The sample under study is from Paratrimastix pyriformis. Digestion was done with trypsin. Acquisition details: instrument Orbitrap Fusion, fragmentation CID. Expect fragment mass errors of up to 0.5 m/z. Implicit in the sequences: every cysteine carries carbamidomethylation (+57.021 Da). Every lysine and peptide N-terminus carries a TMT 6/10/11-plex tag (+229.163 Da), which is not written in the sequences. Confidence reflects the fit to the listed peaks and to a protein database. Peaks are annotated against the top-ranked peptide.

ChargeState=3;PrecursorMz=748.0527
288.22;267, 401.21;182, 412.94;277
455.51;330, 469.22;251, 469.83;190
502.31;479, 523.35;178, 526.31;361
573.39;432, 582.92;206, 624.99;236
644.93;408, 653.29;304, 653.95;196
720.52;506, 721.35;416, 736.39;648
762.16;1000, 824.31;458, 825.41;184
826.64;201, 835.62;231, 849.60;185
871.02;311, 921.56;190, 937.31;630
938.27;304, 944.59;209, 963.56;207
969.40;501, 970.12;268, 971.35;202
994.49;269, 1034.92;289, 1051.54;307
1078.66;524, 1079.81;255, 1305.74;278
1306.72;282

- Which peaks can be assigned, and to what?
  288.22 (y2), 401.21 (y3), 502.31 (y4), 573.39 (y5), 720.52 (y6), 849.60 (y7), 963.56 (y8), 1078.66 (y9), 624.99 (y11^2+), 1305.74 (y12), 653.29 (y12^2+), 824.31 (b5), 412.94 (b5^2+), 469.22 (b6^2+), 994.49 (b7), 1051.54 (b8), 526.31 (b8^2+), 582.92 (b9^2+), 762.16 (b12^2+), 835.62 (b13^2+), 871.02 (b14^2+), 921.56 (b15^2+), 1034.92 (b17^2+), 826.64 (b13-18^2+), 825.41 (b5 M+1), 1079.81 (y9 M+1), 1306.72 (y12 M+1)

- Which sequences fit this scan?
  1. FENM[Oxidation]GIGGLDNEFATILR (confident, 99%)

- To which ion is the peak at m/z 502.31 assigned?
  Identity of m/z 502.31: y4 - the last 4 residues (TILR), charge 1+.